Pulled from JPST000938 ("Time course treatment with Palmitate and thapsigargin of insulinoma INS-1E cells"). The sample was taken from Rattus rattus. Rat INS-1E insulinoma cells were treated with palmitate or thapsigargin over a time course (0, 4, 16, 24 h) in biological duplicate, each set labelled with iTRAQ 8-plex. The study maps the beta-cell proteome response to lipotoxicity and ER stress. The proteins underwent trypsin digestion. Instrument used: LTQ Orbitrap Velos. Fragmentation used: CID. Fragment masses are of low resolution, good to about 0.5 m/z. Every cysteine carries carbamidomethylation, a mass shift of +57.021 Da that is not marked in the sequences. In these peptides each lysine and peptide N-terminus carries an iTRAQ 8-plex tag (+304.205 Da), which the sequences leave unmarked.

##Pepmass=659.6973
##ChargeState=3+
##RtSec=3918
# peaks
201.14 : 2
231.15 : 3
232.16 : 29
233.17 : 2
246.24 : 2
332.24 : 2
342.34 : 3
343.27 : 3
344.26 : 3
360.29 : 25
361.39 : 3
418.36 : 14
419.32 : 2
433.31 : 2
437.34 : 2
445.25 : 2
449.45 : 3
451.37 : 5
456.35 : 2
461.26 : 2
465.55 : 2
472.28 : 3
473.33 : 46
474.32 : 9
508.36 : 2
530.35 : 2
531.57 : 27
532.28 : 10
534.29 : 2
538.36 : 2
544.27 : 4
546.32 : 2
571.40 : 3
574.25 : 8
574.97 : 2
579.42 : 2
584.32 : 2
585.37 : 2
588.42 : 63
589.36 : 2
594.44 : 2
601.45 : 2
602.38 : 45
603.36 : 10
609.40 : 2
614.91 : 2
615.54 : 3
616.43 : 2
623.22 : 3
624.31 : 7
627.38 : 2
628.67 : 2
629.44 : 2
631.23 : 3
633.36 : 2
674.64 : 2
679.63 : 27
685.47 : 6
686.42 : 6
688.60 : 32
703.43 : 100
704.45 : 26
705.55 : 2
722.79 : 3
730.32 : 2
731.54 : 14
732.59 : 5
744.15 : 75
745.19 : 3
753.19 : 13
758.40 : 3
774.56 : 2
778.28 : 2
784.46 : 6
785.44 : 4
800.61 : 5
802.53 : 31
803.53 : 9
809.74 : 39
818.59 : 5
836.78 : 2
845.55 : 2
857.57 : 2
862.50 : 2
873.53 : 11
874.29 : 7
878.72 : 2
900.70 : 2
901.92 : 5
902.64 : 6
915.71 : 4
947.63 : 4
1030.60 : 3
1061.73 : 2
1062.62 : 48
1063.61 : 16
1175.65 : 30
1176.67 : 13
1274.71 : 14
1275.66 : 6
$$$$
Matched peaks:
232.16,y2
360.29,y3
361.39,y3 M+1
418.36,b1
419.32,b1 M+1
456.35,y4-NH3
473.33,y4
474.32,y4 M+1
532.28,b7(2+)
585.37,y5-NH3
588.42,b8(2+)
602.38,y5
603.36,y5 M+1
679.63,b10-H2O(2+) or y12-H2O(2+)
685.47,y6-H2O
688.60,b10(2+) or y12(2+)
703.43,y6
704.45,y6 M+1
731.54,b4
732.59,b4 M+1
744.15,b11-H2O(2+)
753.19,b11(2+)
784.46,y7-H2O
802.53,y7
803.53,y7 M+1
809.74,b12(2+)
818.59,b5
873.53,b13(2+)
915.71,y8
947.63,b6
1030.60,y9
1062.62,b7
1063.61,b7 M+1
1175.65,b8
1176.67,b8 M+1
1274.71,b9
1275.66,b9 M+1
Proposed sequence: LLAESEDLVTELQGR (prob. 0.99)
Elemental formula: C78[13C]7H145N22[15N]O30
Calculated monoisotopic mass: 1976.0733 Da
Explained intensity: 80%
Backbone bonds with an ion: 11 of 14
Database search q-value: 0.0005